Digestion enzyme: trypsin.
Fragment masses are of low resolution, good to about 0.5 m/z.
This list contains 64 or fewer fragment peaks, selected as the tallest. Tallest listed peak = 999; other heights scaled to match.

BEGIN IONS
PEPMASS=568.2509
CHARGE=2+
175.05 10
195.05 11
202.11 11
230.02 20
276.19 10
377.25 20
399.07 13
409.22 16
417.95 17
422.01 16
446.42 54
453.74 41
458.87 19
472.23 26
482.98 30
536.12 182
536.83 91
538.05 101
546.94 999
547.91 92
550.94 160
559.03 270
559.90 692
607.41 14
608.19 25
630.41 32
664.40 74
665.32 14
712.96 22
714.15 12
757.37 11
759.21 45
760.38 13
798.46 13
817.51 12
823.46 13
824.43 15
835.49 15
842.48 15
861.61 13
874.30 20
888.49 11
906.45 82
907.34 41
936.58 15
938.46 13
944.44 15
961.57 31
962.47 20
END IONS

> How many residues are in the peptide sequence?
Peptide length = 9 residues.

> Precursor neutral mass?
Take the m/z, subtract 1.00728, multiply what remains by 2, and you get 1134.487 Da.

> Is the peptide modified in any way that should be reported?
Yes. Reportable: oxidation on M6.

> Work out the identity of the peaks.
y5 (630.41); y6 +E (759.21); y7 +F (906.45); y7^2 (453.74); b8 (961.57); parent-H2O^2 (559.03); y6+i (760.38); y7+i (907.34); b8+i (962.47)

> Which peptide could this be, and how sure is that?
TQFEGM[+15.9949]NHR, 0.98

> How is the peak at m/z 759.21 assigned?
m/z 759.21 corresponds to y6, i.e. the last 6 residues (EGMNHR), charge 1+.